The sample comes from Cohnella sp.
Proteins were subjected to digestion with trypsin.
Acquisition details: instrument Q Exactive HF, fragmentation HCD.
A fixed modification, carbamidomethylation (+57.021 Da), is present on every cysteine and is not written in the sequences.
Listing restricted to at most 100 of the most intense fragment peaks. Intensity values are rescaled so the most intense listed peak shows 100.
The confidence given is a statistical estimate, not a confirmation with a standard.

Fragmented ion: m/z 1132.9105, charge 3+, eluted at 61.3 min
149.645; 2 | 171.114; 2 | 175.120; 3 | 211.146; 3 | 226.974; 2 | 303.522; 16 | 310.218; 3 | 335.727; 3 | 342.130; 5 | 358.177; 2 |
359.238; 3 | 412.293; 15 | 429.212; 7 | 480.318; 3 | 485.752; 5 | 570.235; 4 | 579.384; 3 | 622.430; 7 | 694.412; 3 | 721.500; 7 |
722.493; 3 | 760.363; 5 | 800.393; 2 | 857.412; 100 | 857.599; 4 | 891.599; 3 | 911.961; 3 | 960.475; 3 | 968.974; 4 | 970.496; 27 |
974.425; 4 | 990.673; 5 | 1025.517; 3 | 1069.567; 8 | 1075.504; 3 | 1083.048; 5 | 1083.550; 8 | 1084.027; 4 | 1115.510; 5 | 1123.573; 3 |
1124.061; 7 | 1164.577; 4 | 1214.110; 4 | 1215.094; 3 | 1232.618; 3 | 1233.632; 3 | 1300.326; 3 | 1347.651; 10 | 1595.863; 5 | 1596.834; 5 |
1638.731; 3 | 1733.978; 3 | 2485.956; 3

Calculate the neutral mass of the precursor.
3395.710 Da, which is the difference m/z − 1.00728 multiplied by 3.

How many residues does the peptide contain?
Peptide length = 31 residues.

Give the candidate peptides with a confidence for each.
1. KLGIPIVGIVDTNCDPDEIDYVIPGNDDAIR (0.99)

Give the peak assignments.
175.12  y1
359.24  y3
760.36  y7
857.41  y8
429.21  y8++
970.50  y9
485.75  y9++
1069.57  y10
1232.62  y11
1347.65  y12
412.29  b4
622.43  b6
721.50  b7
891.60  b9
990.67  b10
1595.86  b15
968.97  b18++
1025.52  b19++
1083.05  b20++
1164.58  b21++
1214.11  b22++
960.48  b18-NH3++
171.11  int(LG)
211.15  int(IP)
342.13  int(PDE)
480.32  int(PIVGI)
579.38  int(PIVGIV)
1083.55  b20++ M+1

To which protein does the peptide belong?
Small ribosomal subunit protein uS2 (rpsB, A0A3D9KJ66, Cohnella phaseoli), residues 178 to 208; number of other genes with the same peptide: 1.

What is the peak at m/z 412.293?
m/z 412.293, ion b4, the first 4 residues (KLGI), charge 1+.

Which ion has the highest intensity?
m/z 857.412: y8, the last 8 residues (PGNDDAIR), charge 1+.

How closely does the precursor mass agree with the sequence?
The computed m/z is 1132.9046; the error is therefore +5.2 ppm.